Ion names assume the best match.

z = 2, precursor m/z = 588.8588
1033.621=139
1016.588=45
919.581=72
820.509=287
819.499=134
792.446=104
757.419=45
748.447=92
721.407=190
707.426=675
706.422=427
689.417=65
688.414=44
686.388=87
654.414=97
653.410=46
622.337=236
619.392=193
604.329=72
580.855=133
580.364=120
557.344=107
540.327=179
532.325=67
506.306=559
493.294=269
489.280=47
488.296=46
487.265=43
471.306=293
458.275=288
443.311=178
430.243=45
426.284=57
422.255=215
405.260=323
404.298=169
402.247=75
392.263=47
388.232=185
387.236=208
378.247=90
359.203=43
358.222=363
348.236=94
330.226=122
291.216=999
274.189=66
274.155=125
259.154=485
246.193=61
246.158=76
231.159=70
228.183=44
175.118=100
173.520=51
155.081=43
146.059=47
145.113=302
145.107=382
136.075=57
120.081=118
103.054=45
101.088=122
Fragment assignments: 231.159 = a1 | 259.154 = b1 | 274.189 = y1-NH3 | 291.216 = y1 | 330.226 = a2 | 358.222 = b2 | 388.232 = y2-NH3 | 405.260 = y2 | 443.311 = a3 | 471.306 = b3 | 488.296 = y3-H2O | 489.280 = y3-NH3 | 506.306 = y3 | 540.327 = b4-H2O | 619.392 = y4 | 653.410 = b5-H2O | 688.414 = y5-H2O | 706.422 = y5
Peptide call: (itraq4)-NVLSLTNK(itraq4) (near certain)
Modified residues: an iTRAQ 4-plex tag on the N-terminus and an iTRAQ 4-plex tag on K8; Share of listed intensity explained: 44%; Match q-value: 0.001; From protein: Integrin beta-1 (ITGB1, P05556); Position in protein: 221-228; Neutral mass: 1175.703 Da

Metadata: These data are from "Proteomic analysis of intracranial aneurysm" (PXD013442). The sample material stems from Homo sapiens. Experimental condition: material: brain vessel tissue; groups in itraq mix: control and three intracranial aneurysm subgroups (pooled). The protein sample was treated with trypsin for digestion. Precursors were fragmented using HCD; instrument: LTQ Orbitrap.